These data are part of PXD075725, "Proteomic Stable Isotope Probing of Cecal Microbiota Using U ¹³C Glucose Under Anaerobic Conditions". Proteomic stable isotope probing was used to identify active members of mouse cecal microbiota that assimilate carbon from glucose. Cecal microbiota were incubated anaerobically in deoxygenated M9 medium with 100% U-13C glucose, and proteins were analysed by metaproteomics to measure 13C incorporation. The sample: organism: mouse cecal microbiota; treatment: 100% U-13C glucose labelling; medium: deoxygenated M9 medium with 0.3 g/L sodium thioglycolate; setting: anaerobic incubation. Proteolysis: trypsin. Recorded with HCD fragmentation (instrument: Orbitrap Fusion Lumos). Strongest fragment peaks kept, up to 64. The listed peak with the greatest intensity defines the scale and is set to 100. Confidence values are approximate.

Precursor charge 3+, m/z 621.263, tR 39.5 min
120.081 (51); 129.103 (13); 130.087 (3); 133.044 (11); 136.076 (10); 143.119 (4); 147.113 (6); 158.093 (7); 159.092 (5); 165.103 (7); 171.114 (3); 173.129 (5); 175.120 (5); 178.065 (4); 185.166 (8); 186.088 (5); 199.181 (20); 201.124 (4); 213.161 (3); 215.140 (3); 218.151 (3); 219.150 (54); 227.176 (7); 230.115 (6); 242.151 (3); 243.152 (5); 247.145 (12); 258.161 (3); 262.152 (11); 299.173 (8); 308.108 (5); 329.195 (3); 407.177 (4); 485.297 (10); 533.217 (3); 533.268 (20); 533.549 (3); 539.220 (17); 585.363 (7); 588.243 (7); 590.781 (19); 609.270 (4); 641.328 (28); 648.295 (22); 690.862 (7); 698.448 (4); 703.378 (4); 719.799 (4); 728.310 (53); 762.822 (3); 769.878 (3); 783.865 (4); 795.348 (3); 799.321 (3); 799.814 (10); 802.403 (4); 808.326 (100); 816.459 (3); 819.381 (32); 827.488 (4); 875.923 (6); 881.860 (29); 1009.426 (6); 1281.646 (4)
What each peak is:
y(1) +R	175.120
y(3) +GP	329.195
y(3)++	165.103
y(4) +R	485.297
y(4)++	243.152
y(9)++	533.268
y(10)++ +D	590.781
y(11)++ +D	648.295
y(12)++ +C(+57.02)	728.310
y(13)++ +C(+57.02)	808.326
y(13)+++	539.220
y(14)++ +F	881.860
y(14)+++	588.243
b(2) +VF	247.145
b(3) +C(+57.02)	407.177
y(1)-NH3	158.093
y(12)-NH3++	719.799
y(13)-H2O++	799.321
y(13)-NH3++	799.814
a(2)	219.150
int(FC(+57.02))	308.108
imm F	120.081
imm C(cam)	133.044
Sequence: VFC(+57.02)C(+57.02)DDFNGFDRGPR (99%)
Modifications: carbamidomethylation on C3 and carbamidomethylation on C4; Intensity explained: 63%; Neutral mass: 1860.767 Da; Order not shown by the fragments: F7-D11, G13-P14